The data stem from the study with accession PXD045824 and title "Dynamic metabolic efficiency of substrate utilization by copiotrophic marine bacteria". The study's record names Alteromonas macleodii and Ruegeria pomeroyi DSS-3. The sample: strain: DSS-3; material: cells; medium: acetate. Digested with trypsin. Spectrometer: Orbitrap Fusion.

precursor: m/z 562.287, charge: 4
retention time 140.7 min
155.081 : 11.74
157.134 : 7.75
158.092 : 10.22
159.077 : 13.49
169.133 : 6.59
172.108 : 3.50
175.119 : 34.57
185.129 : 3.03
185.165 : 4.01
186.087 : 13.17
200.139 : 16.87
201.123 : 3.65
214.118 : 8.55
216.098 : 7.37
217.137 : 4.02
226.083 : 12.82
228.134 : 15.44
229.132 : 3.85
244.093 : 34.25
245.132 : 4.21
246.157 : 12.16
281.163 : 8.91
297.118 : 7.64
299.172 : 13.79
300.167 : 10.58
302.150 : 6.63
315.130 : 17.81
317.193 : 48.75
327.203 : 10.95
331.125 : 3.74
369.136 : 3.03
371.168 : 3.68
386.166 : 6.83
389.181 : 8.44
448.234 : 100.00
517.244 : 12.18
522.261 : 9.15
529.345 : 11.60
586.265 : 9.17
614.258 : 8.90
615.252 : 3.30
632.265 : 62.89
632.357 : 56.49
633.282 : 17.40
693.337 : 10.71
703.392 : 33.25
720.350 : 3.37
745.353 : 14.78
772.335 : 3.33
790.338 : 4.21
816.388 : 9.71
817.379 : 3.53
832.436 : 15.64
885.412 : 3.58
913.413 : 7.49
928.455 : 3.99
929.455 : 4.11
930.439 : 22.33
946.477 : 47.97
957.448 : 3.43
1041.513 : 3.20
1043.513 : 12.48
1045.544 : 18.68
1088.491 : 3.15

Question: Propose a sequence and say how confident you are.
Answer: {"GTPGFSGADLANLVNEAALMAAR": "almost certain"}

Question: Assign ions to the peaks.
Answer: 155.081 = internal PG | 157.134 = internal LA-CO | 158.092 = y1-NH3 | 159.077 = b2 | 175.119 = y1 | 185.129 = internal LA | 186.087 = internal AN | 214.118 = internal VN | 216.098 = internal SGA | 217.137 = internal LM-CO | 226.083 = internal NE-H2O | 228.134 = a3 | 229.132 = y2-NH3 | 244.093 = internal NE | 245.132 = internal LM | 246.157 = y2 | 281.163 = y5++ | 297.118 = internal NEA-H2O | 299.172 = internal LAN | 300.167 = y3-NH3 | 302.150 = internal PGF | 315.130 = internal NEA | 317.193 = y3 | 327.203 = internal NLV | 331.125 = internal SGAD | 386.166 = internal NEAA | 389.181 = internal PGFS | 448.234 = y4 | 517.244 = internal PGFSGA | 586.265 = b7-H2O | 632.357 = y6 | 703.392 = y7 | 790.338 = b9 | 832.436 = y8 | 885.412 = b10-H2O | 929.455 = y9-NH3 | 946.477 = y9 | 1045.544 = y10

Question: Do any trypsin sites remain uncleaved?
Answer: Missed sites: 0.

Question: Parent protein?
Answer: ATP-dependent zinc metalloprotease FtsH (ftsH, Q5LNU8, Ruegeria pomeroyi), residues 356 to 378.

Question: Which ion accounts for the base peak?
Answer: The ion at m/z 448.234 is y4, corresponding to the last 4 residues (MAAR), charge 1+.